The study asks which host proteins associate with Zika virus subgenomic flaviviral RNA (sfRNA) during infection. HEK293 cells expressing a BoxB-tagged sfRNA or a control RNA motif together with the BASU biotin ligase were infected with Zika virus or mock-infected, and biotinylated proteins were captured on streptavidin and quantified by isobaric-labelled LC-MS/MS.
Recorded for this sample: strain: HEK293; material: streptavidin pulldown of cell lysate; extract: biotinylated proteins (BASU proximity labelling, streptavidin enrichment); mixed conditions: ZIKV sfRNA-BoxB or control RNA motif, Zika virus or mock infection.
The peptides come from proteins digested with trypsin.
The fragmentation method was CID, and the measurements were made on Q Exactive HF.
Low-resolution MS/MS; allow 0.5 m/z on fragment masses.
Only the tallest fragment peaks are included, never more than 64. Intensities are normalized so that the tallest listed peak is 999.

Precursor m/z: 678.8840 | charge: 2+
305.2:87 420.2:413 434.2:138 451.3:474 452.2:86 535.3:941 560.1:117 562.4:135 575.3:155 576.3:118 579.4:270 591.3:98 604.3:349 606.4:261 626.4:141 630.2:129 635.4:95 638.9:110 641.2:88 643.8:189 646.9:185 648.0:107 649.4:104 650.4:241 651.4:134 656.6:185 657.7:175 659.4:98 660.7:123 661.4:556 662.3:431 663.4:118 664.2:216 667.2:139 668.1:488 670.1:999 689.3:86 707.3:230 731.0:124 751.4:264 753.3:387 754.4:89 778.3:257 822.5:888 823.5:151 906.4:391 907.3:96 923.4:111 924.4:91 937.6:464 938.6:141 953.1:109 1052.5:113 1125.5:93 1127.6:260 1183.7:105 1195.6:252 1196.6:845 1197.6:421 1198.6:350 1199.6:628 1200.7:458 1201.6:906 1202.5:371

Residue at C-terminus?
Lysine (K)

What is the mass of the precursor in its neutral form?
Computed: 1355.753 Da. Method: (m/z − 1.00728) × 2.

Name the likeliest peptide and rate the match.
[TMTpro]-ETDGAQK[TMTpro] (confidence 98%)

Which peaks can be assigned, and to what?
451.3 is y1, 579.4 is y2, 822.5 is y5, 923.4 is y6, 434.2 is b1, 535.3 is b2, 707.3 is b4, 778.3 is b5, 906.4 is b6, 689.3 is b4-H2O, 650.4 is y3 or b3, 670.1 is prec-H2O^2, 452.2 is y1 iso1, 823.5 is y5 iso1, 907.3 is b6 iso1

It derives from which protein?
Inhibitor of growth protein 1 (ING1, Q9UK53), residues 204 to 210.

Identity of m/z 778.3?
The m/z 778.3 peak is b5, meaning the first 5 residues (ETDGA), charge 1+.

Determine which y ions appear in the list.
y1, y2, y5 and y6.